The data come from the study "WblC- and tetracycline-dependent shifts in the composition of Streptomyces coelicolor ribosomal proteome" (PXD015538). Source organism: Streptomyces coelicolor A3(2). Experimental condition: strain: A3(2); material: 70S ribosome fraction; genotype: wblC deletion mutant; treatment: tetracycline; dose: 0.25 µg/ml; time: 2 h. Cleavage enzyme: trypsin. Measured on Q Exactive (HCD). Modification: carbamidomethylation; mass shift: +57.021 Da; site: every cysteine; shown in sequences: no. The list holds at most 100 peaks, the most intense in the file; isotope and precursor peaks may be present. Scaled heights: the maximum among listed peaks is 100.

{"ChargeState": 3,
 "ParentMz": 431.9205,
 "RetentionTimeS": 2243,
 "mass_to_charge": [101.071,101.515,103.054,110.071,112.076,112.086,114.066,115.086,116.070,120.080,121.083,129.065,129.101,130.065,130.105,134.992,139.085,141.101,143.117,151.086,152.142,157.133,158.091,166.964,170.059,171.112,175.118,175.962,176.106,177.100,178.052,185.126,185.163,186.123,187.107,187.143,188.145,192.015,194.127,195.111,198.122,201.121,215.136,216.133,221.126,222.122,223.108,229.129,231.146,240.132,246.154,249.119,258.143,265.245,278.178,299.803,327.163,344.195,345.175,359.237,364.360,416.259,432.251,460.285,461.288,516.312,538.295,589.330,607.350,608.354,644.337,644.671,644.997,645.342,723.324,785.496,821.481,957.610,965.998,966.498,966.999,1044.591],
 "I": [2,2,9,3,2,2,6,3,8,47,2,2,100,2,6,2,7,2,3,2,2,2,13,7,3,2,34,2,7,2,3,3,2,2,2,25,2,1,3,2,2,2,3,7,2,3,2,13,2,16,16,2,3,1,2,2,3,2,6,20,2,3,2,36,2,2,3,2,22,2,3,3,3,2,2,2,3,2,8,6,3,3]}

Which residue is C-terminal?
Arginine (R)

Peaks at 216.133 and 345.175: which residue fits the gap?
The separation is 129.042, consistent with glutamate (E) at residue mass 129.043.

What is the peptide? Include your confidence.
{"SKEKTLFTIAR": 0.98}

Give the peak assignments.
Imm-R-NH3 (112.086) | Imm-F (120.080) | Imm-F isotope (121.083) | IA-CO internal (157.133) | y1-NH3 (158.091) | y1 (175.118) | IA internal (185.126) | TL-CO internal (187.143) | TL-CO internal isotope (188.145) | b2-H2O (198.122) | TL internal (215.136) | b2 (216.133) | FT-CO internal (221.126) | y2-NH3 (229.129) | KE-H2O internal (240.132) | y2 (246.154) | FT internal (249.119) | KE internal (258.143) | b3-H2O (327.163) | b3 (345.175) | y3 (359.237) | y4 (460.285) | y4 isotope (461.288) | y5 (607.350) | y5 isotope (608.354) | y7 (821.481)

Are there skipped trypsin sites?
The peptide has 2, after K2 and K4.

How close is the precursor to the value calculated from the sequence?
Calculated m/z 431.9224 implies an error of -4.3 ppm.

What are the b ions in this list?
b2 and b3.

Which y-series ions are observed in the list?
y1, y2, y3, y4, y5 and y7.